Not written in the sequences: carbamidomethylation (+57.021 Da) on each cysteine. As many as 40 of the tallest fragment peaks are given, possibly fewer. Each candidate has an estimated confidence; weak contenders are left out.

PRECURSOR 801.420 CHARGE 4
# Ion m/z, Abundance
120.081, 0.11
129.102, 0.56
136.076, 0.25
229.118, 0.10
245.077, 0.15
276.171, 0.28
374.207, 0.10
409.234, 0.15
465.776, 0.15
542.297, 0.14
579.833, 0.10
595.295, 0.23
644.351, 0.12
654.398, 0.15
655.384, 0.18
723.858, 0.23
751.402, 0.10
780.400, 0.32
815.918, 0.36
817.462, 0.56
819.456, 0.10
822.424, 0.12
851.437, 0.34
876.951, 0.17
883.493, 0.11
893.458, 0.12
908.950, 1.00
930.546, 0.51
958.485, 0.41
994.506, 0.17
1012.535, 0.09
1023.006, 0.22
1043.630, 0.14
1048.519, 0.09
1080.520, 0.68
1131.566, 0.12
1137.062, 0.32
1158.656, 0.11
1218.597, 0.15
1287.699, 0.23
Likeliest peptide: FKPAPLYILDEVDAALDLSHTANIGMM[Oxidation]IK (weak, 50%) / FKPAPLYILDEVDAALDLSHTANIGM[Oxidation]MIK (weak, 45%)
The site of the modification is ambiguous.
Neutral mass: 3201.651 Da
Peak assignments, taking the likeliest candidate:
120.081	imm F
129.102	y1-H2O
136.076	imm Y
229.118	LD internal
245.077	DE internal
276.171	b2
374.207	PLY internal
409.234	b7²⁺
465.776	b8²⁺
542.297	PAPLY internal
579.833	b10²⁺
595.295	y5
644.351	b11²⁺
654.398	b6
655.384	PAPLYI internal
723.858	y13²⁺
751.402	b13²⁺
780.400	y14²⁺
815.918	y15²⁺
817.462	b7
822.424	y7
851.437	y16²⁺
876.951	y17-CH4SO²⁺
893.458	y8
908.950	y17²⁺
930.546	b8
958.485	y18²⁺
994.506	y9
1023.006	y19²⁺
1043.630	b9
1048.519	y20-CH4SO²⁺
1080.520	y20²⁺
1131.566	y10
1137.062	y21²⁺
1158.656	b10
1218.597	y11
1287.699	b11

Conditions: This one is from Caenorhabditis elegans. Experimental condition: treatment: BS3 cross-linking; dose: 0.5 mM BS3; extract: in-gel trypsin digest of cross-linked bands. Enzyme: trypsin. These spectra were measured on Orbitrap Ascend.